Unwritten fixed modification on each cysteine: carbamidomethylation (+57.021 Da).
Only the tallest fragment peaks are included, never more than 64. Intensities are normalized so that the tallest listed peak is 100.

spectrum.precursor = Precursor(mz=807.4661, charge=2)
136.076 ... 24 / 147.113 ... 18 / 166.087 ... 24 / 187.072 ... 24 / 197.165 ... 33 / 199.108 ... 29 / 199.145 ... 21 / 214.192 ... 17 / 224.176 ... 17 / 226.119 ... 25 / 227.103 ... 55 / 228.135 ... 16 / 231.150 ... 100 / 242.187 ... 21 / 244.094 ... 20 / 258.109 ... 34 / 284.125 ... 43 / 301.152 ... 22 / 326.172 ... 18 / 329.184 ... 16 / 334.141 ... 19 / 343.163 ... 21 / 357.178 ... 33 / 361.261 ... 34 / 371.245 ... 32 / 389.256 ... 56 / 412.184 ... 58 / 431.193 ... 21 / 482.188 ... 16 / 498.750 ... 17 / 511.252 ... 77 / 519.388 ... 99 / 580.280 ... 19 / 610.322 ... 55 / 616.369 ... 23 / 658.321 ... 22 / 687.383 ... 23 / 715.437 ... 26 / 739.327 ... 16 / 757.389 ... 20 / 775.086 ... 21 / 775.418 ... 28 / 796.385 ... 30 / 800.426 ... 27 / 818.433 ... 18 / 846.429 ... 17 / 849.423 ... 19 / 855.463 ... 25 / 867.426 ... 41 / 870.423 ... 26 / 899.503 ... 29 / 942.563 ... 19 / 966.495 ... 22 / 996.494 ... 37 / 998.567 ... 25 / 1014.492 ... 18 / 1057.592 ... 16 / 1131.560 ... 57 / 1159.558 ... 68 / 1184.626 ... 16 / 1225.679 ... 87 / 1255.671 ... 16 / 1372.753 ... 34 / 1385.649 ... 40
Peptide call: KIFPADQVVGEAVKL
Probability correct: 99%
Elemental formula: C75H124N18O21 | Backbone bonds with an ion: 9 of 14 | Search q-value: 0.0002 | From protein: Probable enoyl-CoA hydratase, mitochondrial (ech-6, P34559) | Residues: 209-223 | Species: Caenorhabditis elegans | Observed mass: 1612.918 Da | Order taken from the database: K1-I2, P4-A5, G10-E11, V13-L15
Matched peaks: a2 at 214.192, b2-H2O at 224.176, b2 at 242.187, GEA internal at 258.109, PAD internal at 284.125, DQV internal at 343.163, VGEA internal at 357.178, a3 at 361.261, b3-H2O at 371.245, b3 at 389.256, PADQ internal at 412.184, FPAD internal at 431.193, PADQV internal at 511.252, PADQVV internal at 610.322, y6 at 616.369, y7 at 715.437, b7 at 800.426, b8 at 899.503, y9 at 942.563, b9 at 998.567, y10 at 1057.592, b11 at 1184.626, y12 at 1225.679, b12 at 1255.671, y13 at 1372.753

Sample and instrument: Taxonomy: Caenorhabditis elegans. Recorded for this sample: strain: syp-4::ha(ie29); gfp::cosa-1(meIs8); genotype: HA-tagged SYP-4, GFP-tagged COSA-1; material: meiotic nuclei from germline; time: young adult (48 hours after L1); medium: peptone-enriched nematode growth medium with E. coli OP50; treatment: bait: anti-HA antibody (SYP-4::HA); extract: anti-HA immunoprecipitation, in-gel digestion. The digesting enzyme was chymotrypsin.